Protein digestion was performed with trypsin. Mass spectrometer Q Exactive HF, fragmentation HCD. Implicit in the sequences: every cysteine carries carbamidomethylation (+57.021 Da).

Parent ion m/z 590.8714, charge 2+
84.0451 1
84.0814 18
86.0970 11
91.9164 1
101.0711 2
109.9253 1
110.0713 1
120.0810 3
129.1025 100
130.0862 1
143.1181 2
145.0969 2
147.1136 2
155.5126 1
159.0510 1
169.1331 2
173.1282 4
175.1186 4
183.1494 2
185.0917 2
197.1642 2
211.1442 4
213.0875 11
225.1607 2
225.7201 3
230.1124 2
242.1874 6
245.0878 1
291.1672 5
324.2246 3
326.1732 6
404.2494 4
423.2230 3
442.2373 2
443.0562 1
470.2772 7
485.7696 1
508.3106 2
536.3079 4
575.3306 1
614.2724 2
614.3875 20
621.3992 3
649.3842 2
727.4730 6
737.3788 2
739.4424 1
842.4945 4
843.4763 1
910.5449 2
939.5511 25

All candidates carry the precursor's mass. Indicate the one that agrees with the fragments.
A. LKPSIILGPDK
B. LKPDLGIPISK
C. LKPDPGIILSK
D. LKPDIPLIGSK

Final answer: D, LKPDIPLIGSK. Per candidate, the matched b and y ions number 5 for A, 7 for B, 6 for C and 9 for D.

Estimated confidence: 0.99
Ions assigned:
* 84.0814 = K-NH3 immonium
* 86.0970 = L/I immonium
* 129.1025 = y1-H2O
* 130.0862 = y1-NH3
* 147.1136 = y1
* 225.1607 = b2-NH3
* 242.1874 = b2
* 291.1672 = y3
* 326.1732 = int PDI
* 404.2494 = y4
* 423.2230 = int PDIP
* 470.2772 = y9++
* 536.3079 = int PDIPL
* 614.3875 = y6
* 727.4730 = y7
* 842.4945 = y8
* 939.5511 = y9